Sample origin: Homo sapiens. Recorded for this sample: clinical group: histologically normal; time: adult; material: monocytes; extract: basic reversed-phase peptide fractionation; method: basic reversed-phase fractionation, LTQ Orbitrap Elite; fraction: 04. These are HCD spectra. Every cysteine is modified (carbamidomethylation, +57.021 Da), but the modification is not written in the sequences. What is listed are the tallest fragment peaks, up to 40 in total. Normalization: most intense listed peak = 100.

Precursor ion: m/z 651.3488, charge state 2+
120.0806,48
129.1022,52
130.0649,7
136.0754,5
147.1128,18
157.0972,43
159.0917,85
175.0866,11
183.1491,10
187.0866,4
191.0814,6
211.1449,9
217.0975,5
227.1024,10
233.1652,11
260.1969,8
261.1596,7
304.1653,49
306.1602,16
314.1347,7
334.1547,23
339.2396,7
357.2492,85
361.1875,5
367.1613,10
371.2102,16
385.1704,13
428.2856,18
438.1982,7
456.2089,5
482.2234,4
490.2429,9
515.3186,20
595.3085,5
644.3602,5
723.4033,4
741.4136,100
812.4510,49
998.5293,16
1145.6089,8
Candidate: [Carbamyl]-IFWAPESAPLK
Match confidence: firm
Mods: carbamylation on the N-terminus
Molecular formula: C63H92N14O16
Monoisotopic mass: 1300.6816 Da
Share of listed intensity explained: 89%
Bond coverage: 10 of 10
Precursor neutral mass: 1300.683 Da
Residues the ladder does not order: none
Matched peaks:
imm. F: 120.08
a1: 129.10
y1: 147.11
b1: 157.10
imm. W: 159.09
int PL-CO: 183.15
int PL: 211.14
int PE: 227.10
y2: 260.20
b2: 304.17
int FW-CO: 306.16
int PES: 314.13
int FW: 334.15
y3-H2O: 339.24
y3: 357.25
y7++: 371.21
int APES: 385.17
y4: 428.29
int PESAP: 482.22
b3: 490.24
y5: 515.32
int PESAPL: 595.31
y6: 644.36
y7-H2O: 723.40
y7: 741.41
y8: 812.45
y9: 998.53